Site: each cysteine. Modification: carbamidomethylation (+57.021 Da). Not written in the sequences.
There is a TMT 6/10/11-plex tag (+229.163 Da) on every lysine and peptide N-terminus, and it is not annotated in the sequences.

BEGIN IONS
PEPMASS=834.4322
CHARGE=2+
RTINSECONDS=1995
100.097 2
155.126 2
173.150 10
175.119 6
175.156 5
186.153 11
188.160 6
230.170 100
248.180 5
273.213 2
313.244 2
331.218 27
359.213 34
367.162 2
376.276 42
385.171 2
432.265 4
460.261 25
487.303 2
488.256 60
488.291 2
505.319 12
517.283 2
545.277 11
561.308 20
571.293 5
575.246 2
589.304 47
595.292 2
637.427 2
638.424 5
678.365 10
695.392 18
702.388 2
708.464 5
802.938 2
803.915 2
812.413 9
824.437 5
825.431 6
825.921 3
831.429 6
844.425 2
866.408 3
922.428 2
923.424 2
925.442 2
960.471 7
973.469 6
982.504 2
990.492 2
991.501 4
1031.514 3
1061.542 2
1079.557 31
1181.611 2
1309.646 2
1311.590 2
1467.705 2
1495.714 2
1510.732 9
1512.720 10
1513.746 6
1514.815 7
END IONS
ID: EETPGTEW[Trp->Kynurenin]EK (prob. 0.90)
Chemical formula: C67[13C]8H116N14[15N]2O26; Backbone bonds with an ion: 8 of 9; Precursor neutral mass: 1666.850 Da
Labelled peaks: y1 = 376.276 | y2 = 505.319 | y3 = 695.392 | y4 = 824.437 | y6 = 982.504 | y7 = 1079.557 | y9 = 1309.646 | b1 = 359.213 | b2 = 488.256 | b3 = 589.304 | b6 = 844.425 | b7 = 973.469 | y2-H2O = 487.303 | y2-NH3 = 488.291 | y3-NH3 = 678.365 | y7-H2O = 1061.542 | b3-H2O = 571.293 | a1 = 331.218 | a2 = 460.261 | a3 = 561.308 | precursor-H2O²⁺ = 825.431 | precursor-NH3²⁺ = 825.921 | internal-ETPG = 385.171 | internal-PGTEW[Trp->Kynurenin] = 575.246 | whole tag = 230.170

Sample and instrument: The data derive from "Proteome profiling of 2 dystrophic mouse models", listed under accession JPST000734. In terms of species, the sample is from Mus musculus. Conditions of this sample: strain: C57BL/6 background; material: tibialis anterior muscle; health: mixed: healthy and Duchenne muscular dystrophy models; multiplexed genotypes: wild type, mdx, mdx52 (3 mice each); fraction: IEF fraction 24. Peptides were generated by digestion with trypsin. The instrument was Q Exactive, and the fragmentation method was HCD.